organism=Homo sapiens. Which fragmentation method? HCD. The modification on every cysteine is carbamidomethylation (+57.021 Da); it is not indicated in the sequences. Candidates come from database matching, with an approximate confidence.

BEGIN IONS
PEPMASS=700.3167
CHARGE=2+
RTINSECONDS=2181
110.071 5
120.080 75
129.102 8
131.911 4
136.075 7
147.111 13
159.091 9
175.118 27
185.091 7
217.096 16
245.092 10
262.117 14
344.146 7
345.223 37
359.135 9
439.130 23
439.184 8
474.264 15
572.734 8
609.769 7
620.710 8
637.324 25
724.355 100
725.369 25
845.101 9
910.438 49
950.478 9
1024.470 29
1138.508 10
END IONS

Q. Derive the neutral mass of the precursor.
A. By the relation M = (m/z − 1.00728) × 2, M is 1398.619 Da.

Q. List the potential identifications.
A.
- FNNNWSYEGLR, probability 0.99

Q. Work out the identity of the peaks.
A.
120.08  Imm-F
136.08  Imm-Y
159.09  Imm-W
175.12  y1
245.09  b2-NH3
262.12  b2
345.22  y3
359.14  b3-NH3
474.26  y4
637.32  y5
724.36  y6
910.44  y7
1024.47  y8
1138.51  y9

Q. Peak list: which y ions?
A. y1, y3, y4, y5, y6, y7, y8 and y9.